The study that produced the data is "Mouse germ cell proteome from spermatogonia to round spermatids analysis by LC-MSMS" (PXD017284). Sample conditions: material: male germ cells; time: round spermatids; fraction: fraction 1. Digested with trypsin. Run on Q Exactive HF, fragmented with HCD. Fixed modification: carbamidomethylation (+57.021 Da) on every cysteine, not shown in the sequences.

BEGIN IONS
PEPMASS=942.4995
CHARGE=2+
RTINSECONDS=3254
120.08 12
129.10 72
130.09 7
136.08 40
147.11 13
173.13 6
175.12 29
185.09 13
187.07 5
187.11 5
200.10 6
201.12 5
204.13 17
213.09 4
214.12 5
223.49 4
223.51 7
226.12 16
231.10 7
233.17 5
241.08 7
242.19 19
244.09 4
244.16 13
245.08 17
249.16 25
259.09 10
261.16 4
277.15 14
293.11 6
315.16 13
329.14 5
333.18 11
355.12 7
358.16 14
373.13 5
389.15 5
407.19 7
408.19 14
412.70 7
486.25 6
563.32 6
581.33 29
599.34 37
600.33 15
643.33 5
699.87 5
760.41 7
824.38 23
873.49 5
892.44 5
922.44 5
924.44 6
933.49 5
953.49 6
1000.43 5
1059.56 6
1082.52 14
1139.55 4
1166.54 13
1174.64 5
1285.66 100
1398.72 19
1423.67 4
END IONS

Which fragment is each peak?
* 1285.66 = y12
* 129.10 = y1-H2O
* 599.34 = b5
* 581.33 = b5-H2O
* 1398.72 = y13
* 245.08 = b2
* 204.13 = y2
* 358.16 = b3
* 315.16 = y3-H2O
* 147.11 = y1
* 333.18 = y3
* 760.41 = y7
* 130.09 = y1-NH3
* 486.25 = b4
* 1059.56 = y10
* 187.11 = y2-NH3
* 643.33 = y12^2
* 699.87 = y13^2
* 873.49 = y8
* 933.49 = parent-H2O^2

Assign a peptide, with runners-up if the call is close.
* EDLKLPEGELGKEIEGK - 99%

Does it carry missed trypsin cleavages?
Cleavage did not occur after K4 and K12; the total is 2.

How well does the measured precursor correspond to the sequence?
The calculated m/z equals 942.5017; accordingly, the error equals -2.3 ppm.

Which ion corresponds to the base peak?
The ion y12 accounts for m/z 1285.66: the last 12 residues (PEGELGKEIEGK), charge 1+.